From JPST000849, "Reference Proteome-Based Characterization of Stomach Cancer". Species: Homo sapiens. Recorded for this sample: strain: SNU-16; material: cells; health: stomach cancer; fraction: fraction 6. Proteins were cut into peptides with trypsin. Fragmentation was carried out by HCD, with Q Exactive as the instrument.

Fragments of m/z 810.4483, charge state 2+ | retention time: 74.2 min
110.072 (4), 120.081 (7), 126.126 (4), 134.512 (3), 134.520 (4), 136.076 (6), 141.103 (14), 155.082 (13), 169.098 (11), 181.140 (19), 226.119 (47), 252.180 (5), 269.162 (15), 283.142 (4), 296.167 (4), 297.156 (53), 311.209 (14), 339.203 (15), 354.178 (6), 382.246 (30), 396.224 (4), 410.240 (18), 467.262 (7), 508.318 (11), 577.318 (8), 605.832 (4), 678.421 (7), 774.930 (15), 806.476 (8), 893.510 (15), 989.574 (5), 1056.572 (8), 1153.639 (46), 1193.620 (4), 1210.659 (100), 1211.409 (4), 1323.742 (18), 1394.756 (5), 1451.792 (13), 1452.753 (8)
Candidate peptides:
#1 APGAIGPYSQAVLVDR[+6.0201] (99%)
Formula: C66[13C]6H116N20O22; Theoretical neutral mass: 1618.8774 Da; Backbone bonds with an ion: 13 of 15; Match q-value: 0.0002; Protein: 2-iminobutanoate/2-iminopropanoate deaminase (RIDA, P52758); Stretches of unproven order: A11-V12, L13-V14
Fragment assignments:
181.140,y1
296.167,y2
508.318,y4
678.421,y6
806.476,y7
893.510,y8
1056.572,y9
1153.639,y10
577.318,y10^2+
1210.659,y11
605.832,y11^2+
1323.742,y12
1394.756,y13
1451.792,y14
774.930,y15^2+
169.098,b2
226.119,b3
297.156,b4
410.240,b5
467.262,b6
1193.620,y11-NH3
141.103,a2
269.162,a4
382.246,a5
155.082,int(PG)
339.203,int(PGAI)
396.224,int(PGAIG)
136.076,imm(Y)